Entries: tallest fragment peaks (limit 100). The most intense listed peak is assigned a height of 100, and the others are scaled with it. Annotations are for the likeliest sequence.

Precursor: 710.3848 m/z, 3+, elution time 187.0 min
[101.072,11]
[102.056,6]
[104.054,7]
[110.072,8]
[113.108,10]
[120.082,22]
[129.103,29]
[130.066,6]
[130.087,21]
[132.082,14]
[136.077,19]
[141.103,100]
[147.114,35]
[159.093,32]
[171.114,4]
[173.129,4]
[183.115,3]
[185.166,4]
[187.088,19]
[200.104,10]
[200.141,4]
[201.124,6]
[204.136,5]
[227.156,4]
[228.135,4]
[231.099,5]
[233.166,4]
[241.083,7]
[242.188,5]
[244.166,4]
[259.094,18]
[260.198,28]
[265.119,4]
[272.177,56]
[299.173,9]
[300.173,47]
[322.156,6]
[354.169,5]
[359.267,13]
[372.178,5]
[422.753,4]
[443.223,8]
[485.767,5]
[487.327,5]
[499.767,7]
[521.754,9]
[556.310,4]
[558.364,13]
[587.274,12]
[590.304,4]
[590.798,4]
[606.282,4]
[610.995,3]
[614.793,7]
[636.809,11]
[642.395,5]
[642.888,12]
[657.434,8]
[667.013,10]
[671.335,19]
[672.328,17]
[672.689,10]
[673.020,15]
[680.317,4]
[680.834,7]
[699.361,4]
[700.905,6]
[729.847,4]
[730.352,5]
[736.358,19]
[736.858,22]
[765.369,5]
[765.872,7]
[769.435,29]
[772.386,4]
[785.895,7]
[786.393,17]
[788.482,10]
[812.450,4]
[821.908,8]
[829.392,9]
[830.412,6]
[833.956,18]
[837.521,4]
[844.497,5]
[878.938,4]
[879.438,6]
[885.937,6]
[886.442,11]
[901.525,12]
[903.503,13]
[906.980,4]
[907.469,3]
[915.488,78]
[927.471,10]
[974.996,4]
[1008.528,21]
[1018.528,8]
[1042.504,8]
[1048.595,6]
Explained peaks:
915.488 y15++
272.177 a2+
300.173 b2+
147.114 y1+
159.093 immonium W
129.103 y1-H2O+
769.435 y13++
260.198 y2+
736.858 b11++
130.087 y1-NH3+
1008.528 y16++
136.077 immonium Y
671.335 b10++
833.956 y14++
786.393 b12++
673.020 y16+++ 13C
558.364 y5+
903.503 y8+
359.267 y3+
886.442 b14++ 13C
101.072 immonium Q
788.482 y7+
672.689 y16+++
200.104 internal-AQ
299.173 internal-VAQ
821.908 b13++
110.072 immonium H
1018.528 y9+
657.434 y6+
443.223 b6++
104.054 immonium M
499.767 b7++
885.937 b14++
700.905 y12++
102.056 immonium E
242.188 y2-H2O+
487.327 y4+
171.114 internal-VA
556.310 b8++
906.980 y15-NH3++
228.135 internal-QV
244.166 y4++
200.141 internal-QV-CO
Leading candidate: IWYEHRLIDDMVAQVLK [99%]
PTMs: none
Chemical formula: C98H153N25O26S
Error: +8.7 ppm
Bond coverage: 16 of 16
Taxon: Homo sapiens
Precursor neutral mass: 2128.133 Da

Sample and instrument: The sample was obtained from Homo sapiens. Sample details: method: Q Exactive, LC-MS/MS. Enzyme: trypsin. Ion dissociation was performed by HCD.